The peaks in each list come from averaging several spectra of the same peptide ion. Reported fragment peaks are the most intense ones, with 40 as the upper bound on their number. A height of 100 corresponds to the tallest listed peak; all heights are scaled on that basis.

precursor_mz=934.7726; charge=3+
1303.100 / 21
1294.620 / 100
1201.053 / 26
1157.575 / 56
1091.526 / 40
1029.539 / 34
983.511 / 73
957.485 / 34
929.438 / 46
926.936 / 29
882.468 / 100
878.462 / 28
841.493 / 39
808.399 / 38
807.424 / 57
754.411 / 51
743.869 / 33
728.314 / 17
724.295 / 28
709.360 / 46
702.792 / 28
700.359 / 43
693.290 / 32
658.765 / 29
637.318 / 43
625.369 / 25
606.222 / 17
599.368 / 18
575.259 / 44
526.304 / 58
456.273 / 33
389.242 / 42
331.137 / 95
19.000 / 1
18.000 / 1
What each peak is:
ion	m/z
y3	389.242
y4	526.304
y5	625.369
y6	754.411
y8	882.468
y9	983.511
y11	1157.575
y13 2+	700.359
y14 2+	743.869
y20 2+	1091.526
b12 2+	658.765
y7-H2O	807.424
b13-H2O 2+	693.290
Best candidate: TVSDMSMDHAIQSLESSTGAEVHLTR
Chance of being right: 90%
Calculated monoisotopic mass: 2801.2960 Da; Explained intensity: 45%; Bonds covered: 10 of 25

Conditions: The biological source of the sample is Zea mays. Dissociation method: CID.